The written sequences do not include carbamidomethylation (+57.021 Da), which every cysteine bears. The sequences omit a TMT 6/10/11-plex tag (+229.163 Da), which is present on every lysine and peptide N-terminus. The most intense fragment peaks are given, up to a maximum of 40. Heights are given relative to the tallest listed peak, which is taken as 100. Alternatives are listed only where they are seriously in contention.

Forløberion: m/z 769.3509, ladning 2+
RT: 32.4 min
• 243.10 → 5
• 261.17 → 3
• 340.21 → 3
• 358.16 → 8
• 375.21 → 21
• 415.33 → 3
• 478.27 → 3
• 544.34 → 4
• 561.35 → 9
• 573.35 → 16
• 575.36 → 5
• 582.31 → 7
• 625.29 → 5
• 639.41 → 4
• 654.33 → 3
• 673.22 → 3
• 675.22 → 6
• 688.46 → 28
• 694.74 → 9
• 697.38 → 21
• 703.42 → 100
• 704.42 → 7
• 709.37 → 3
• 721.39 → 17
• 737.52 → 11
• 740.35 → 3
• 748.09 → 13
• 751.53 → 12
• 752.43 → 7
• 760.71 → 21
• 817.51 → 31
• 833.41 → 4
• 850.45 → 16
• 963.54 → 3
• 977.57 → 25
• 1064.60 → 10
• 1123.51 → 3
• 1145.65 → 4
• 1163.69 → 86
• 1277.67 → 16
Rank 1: NACIECSVNQN, 99%
Modified residues: only the fixed ones
Calculated monoisotopic mass: 1536.6864 Da
Mass error: +0.6 ppm
Share of listed intensity explained: 76%
Bond coverage: 8 of 10
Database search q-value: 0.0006
Protein match: Ataxin-10 (ATXN10, Q9UBB4)
Residues: 90-100
Observed mass: 1536.687 Da
Cleavage: one end was not made by the enzyme
Order not shown by the fragments: N1-A2, Q10-N11
Fragment matches: y2-H2O (243.10), y2 (261.17), y3-NH3 (358.16), y3 (375.21), b2 (415.33), y5-NH3 (544.34), y5 (561.35), b3 (575.36), b4 (688.46), y6-H2O (703.42), y6 (721.39), precursor-H2O^2+ (760.71), b5 (817.51), y7-NH3 (833.41), y7 (850.45), y8 (963.54), b6 (977.57), b7 (1064.60), y9 (1123.51), b8-H2O (1145.65), b8 (1163.69), b9 (1277.67)

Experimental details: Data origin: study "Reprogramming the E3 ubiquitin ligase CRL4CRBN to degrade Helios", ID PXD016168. The sample derives from Homo sapiens. Sample details: run type: fraction series; strain: Jurkat; material: cells; health: T-cell acute lymphoblastic leukemia cell line; time: 4 hours; tmt channels: vehicle (DMSO) x3, ALV1 1 µM, ALV2 1 µM; fraction: 20. Peptides were produced with trypsin as the protease. Precursors were fragmented using CID; instrument: Orbitrap Fusion Lumos. Expect fragment mass errors of up to 0.5 m/z.